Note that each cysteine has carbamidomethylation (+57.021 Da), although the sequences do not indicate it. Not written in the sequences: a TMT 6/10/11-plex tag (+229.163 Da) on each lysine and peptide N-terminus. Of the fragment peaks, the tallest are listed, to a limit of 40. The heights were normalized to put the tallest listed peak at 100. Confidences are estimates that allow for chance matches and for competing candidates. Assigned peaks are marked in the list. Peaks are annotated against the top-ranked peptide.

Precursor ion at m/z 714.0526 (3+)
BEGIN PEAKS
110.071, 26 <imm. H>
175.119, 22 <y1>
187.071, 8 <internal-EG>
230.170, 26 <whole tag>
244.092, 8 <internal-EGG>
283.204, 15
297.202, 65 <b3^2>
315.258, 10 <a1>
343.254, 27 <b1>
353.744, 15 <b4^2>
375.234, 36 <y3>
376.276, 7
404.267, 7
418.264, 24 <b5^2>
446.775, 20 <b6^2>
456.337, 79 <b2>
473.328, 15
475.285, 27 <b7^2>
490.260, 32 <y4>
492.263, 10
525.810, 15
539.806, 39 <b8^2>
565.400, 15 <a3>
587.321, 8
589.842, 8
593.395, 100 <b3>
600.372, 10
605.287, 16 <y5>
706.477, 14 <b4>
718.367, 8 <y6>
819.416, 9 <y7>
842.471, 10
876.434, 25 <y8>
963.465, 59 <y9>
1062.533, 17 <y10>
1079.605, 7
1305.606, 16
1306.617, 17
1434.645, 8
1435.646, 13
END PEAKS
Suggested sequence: ILHIEGGEVSGTIDDSIR (99%)
PTMs: only the fixed ones; Theoretical neutral mass: 2139.1375 Da; Backbone bonds with an ion: 16 of 17; Order taken from the database: S16-I17

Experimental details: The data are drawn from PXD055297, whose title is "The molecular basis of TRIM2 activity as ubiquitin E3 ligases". Species listed for the study: Homo sapiens and Mus musculus. Sample details: method: TMT isobaric labelling, high pH reversed-phase fractionation, nanoLC-MS/MS DDA; fraction: fraction 10. The digest was prepared with trypsin. Fragmentation was done with HCD.